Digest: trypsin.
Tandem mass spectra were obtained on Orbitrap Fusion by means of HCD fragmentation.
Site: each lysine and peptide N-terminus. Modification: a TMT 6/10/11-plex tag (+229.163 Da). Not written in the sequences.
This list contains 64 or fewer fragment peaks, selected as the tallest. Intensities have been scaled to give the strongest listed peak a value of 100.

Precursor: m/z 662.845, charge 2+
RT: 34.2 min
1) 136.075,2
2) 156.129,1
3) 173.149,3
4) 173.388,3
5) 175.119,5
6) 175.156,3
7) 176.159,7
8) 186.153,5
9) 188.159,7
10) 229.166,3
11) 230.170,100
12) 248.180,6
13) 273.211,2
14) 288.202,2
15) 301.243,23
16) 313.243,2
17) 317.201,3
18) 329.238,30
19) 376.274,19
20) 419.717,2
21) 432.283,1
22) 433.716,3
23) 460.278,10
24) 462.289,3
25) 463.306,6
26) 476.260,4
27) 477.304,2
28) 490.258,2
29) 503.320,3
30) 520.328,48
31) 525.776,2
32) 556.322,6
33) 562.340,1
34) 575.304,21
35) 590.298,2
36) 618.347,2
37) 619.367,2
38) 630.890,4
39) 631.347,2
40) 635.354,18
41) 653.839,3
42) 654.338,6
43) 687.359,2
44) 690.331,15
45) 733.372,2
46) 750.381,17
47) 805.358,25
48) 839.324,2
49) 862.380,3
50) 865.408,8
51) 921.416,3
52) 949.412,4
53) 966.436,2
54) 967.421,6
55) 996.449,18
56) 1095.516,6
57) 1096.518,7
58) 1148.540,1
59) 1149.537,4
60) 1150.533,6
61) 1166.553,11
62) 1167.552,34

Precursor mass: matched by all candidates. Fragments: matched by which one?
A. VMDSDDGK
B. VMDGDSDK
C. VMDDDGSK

Answer: C
Matched b and y ions by option: 8 for A, 8 for B and 14 for C.

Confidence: near certain
Annotation:
230.170 → tag ion
301.243 → a_1
329.238 → b_1
376.274 → y_1
432.283 → a_2
460.278 → b_2
463.306 → y_2
520.328 → y_3
575.304 → b_3
635.354 → y_4
653.839 → precursor-H2O 2+
690.331 → b_4
750.381 → y_5
805.358 → b_5
862.380 → b_6
865.408 → y_6
921.416 → a_7
949.412 → b_7
996.449 → y_7